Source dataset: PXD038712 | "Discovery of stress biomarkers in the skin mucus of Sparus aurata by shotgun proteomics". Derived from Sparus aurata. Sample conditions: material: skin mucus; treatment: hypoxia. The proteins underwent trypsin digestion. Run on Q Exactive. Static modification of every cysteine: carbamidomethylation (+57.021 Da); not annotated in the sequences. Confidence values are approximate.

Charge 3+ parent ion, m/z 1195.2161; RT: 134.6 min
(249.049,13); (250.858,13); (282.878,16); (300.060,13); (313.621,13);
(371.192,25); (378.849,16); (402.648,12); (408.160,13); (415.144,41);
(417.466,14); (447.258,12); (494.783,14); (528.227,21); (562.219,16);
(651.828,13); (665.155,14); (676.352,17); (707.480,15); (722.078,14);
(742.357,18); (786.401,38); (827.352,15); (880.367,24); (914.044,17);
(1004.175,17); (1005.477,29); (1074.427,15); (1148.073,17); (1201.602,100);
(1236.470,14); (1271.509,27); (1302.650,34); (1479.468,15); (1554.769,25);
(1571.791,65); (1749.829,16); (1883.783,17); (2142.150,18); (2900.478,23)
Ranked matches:
1. SIDDTSNFDEFPDSDILTPTATPVSNQTEADLK [60%]
2. other [40%]
Peak annotations:
(249.049,13) [?]; (250.858,13) [?]; (282.878,16) [?]; (300.060,13) [?]; (313.621,13) [?];
(371.192,25) [int(TPTA)]; (378.849,16) [?]; (402.648,12) [?]; (408.160,13) [?]; (415.144,41) [int(PDSD)];
(417.466,14) [?]; (447.258,12) [?]; (494.783,14) [?]; (528.227,21) [int(PDSDI)]; (562.219,16) [?];
(651.828,13) [y12(2+)]; (665.155,14) [?]; (676.352,17) [y6]; (707.480,15) [?]; (722.078,14) [?];
(742.357,18) [?]; (786.401,38) [y15(2+)]; (827.352,15) [?]; (880.367,24) [b8]; (914.044,17) [?];
(1004.175,17) [?]; (1005.477,29) [y9]; (1074.427,15) [?]; (1148.073,17) [y22-H2O(2+)]; (1201.602,100) [y11];
(1236.470,14) [?]; (1271.509,27) [b11]; (1302.650,34) [y12]; (1479.468,15) [?]; (1554.769,25) [y15-NH3];
(1571.791,65) [y15]; (1749.829,16) [?]; (1883.783,17) [?]; (2142.150,18) [?]; (2900.478,23) [?]